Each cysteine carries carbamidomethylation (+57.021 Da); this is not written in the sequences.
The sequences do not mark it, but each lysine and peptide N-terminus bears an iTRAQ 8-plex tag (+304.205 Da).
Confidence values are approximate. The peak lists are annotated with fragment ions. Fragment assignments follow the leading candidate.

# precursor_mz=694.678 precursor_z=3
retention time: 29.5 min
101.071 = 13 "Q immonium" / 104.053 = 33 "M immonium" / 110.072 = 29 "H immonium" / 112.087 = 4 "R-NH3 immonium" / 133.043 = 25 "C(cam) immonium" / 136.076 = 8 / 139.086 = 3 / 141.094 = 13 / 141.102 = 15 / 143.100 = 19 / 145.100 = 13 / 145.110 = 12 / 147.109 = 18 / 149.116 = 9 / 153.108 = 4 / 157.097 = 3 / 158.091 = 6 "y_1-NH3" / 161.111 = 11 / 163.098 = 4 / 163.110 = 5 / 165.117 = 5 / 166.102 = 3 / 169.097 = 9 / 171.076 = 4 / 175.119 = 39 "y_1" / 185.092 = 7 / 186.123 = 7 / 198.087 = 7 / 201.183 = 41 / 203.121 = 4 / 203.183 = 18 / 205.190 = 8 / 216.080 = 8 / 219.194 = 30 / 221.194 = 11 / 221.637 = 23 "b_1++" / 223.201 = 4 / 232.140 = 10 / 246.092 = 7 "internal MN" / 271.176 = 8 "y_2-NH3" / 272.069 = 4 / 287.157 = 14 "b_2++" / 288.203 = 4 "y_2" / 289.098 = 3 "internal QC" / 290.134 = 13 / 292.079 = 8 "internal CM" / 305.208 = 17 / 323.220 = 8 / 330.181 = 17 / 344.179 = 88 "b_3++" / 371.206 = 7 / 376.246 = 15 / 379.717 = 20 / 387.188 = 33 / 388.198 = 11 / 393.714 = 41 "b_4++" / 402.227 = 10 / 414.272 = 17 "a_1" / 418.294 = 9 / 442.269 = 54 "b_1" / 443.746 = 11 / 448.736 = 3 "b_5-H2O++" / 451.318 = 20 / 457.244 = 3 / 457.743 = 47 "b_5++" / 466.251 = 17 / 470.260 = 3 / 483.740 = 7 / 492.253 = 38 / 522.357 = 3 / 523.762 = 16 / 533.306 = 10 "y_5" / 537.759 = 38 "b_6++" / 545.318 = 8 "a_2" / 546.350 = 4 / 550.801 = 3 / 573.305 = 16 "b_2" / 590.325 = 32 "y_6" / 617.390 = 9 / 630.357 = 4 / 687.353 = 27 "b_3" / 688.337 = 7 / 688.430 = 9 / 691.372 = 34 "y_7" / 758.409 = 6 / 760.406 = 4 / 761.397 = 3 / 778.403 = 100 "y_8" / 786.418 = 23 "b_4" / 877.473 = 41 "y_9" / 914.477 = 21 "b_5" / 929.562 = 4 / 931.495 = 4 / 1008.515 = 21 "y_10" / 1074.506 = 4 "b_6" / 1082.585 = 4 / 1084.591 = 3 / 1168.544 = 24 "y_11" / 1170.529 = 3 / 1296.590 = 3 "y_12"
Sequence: HMNVQCMVSTGGTSLR
Chance of being right: 99%
Calculated monoisotopic mass: 2081.0123 Da | Matched intensity: 57% | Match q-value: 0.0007 | Residues whose order the peaks leave open: G12-S14

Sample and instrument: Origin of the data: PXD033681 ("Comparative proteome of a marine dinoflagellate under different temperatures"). Species: Prorocentrum donghaiense. Sample conditions: material: cells; medium: K medium in filtered seawater (30 psu); itraq mix: 19, 22, 25 and 28 °C, two biological replicates each. The proteins were cleaved with trypsin. Setup: Q Exactive, HCD.